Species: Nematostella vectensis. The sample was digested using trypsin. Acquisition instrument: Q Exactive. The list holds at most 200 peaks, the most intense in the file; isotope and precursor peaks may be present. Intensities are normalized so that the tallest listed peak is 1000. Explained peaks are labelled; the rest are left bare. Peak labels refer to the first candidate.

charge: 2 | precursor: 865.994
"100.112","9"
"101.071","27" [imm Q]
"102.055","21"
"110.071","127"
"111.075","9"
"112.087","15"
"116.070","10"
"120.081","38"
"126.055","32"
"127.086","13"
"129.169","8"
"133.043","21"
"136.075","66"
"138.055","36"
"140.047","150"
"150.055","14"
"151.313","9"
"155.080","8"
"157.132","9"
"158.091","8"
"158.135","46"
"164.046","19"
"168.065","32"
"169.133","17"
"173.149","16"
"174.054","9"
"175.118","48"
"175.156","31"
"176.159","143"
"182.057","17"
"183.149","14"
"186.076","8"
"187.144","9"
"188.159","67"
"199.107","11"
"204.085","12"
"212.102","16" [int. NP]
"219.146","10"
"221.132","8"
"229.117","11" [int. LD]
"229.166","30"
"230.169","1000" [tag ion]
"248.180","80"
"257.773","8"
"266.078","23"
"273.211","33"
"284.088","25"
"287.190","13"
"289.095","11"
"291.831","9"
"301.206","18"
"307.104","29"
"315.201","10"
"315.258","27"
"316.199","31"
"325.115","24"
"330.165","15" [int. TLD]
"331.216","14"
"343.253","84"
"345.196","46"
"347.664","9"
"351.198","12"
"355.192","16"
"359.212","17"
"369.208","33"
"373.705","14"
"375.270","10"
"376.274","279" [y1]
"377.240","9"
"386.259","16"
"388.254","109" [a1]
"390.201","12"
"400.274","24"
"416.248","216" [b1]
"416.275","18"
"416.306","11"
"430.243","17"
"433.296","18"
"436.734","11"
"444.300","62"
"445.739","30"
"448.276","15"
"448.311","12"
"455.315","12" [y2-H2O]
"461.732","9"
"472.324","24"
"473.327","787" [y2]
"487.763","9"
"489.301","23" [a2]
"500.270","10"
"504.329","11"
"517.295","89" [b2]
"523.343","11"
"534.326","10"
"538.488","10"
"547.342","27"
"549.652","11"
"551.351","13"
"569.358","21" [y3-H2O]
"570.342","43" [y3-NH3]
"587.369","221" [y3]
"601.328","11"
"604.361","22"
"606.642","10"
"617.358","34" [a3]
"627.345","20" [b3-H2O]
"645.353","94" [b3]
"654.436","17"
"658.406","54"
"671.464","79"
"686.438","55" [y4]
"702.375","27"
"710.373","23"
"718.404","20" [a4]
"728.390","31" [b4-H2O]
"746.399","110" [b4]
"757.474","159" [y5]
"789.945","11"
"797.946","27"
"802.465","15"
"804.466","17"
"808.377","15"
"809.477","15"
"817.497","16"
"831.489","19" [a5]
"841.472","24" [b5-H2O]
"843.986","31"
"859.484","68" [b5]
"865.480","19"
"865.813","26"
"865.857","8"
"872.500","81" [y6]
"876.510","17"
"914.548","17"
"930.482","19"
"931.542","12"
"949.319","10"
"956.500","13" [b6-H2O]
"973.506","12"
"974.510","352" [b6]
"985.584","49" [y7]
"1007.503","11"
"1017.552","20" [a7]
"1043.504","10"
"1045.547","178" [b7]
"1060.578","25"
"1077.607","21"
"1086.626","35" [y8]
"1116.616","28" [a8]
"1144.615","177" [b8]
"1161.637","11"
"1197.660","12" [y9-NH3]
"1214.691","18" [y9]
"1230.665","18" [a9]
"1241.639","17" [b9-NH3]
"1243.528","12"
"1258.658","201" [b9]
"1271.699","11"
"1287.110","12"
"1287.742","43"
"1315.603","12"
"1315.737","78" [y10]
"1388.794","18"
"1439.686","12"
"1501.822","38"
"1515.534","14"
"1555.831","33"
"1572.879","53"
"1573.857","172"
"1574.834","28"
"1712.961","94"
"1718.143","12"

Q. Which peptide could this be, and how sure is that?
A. [TMT6plex]-WTQTLDAVNPK[TMT6plex]
P(correct): 99%

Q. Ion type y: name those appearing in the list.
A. y1, y2, y3, y4, y5, y6, y7, y8, y9 and y10.

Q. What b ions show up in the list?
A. b1, b2, b3, b4, b5, b6, b7, b8 and b9.

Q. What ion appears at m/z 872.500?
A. What appears at m/z 872.500 is y6, namely the last 6 residues (DAVNPK), charge 1+.

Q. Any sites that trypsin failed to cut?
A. It has none.